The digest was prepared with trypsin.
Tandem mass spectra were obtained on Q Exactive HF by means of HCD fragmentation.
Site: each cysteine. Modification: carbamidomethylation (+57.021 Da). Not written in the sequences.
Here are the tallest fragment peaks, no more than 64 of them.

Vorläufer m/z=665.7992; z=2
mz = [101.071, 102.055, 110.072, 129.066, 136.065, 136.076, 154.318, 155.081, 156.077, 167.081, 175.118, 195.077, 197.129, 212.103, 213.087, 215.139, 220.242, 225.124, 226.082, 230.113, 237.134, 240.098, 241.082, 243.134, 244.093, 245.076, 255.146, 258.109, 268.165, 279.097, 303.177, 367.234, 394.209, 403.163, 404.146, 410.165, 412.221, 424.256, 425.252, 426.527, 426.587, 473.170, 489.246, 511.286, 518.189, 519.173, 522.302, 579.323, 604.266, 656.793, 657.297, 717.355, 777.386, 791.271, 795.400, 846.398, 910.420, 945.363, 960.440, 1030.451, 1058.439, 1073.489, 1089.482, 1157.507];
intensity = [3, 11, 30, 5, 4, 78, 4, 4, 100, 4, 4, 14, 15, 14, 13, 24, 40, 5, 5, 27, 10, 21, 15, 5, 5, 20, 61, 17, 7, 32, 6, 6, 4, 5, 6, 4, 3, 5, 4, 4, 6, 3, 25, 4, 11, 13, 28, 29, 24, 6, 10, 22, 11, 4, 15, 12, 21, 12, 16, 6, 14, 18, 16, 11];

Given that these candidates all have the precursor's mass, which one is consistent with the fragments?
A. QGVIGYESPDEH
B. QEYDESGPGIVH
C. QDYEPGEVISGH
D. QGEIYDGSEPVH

Option B.

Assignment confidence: very strong, 99%
Ions assigned:
* 156.077 = y_1 +H
* 255.146 = y_2 +V
* 425.252 = y_4 +GI
* 522.302 = y_5 +P
* 579.323 = y_6 +G
* 795.400 = y_8 +ES
* 910.420 = y_9 +D
* 1073.489 = y_10 +Y
* 258.109 = b_2 +QE
* 237.134 = y_2-H2O
* 777.386 = y_8-H2O
* 240.098 = b_2-H2O
* 241.082 = b_2-NH3
* 403.163 = b_3-H2O
* 404.146 = b_3-NH3
* 518.189 = b_4-H2O
* 519.173 = b_4-NH3
* 945.363 = b_9-H2O
* 1058.439 = b_10-H2O
* 1157.507 = b_11-H2O
* 101.071 = a_1
* 230.113 = a_2
* 656.793 = precursor-H2O²⁺
* 155.081 = int GP
* 212.103 = int GPG
* 245.076 = int DE
* 268.165 = int PGI
* 279.097 = int YD
* 367.234 = int PGIV
* 102.055 = imm E
* 110.072 = imm H
* 136.076 = imm Y
* 657.297 = precursor-H2O²⁺+i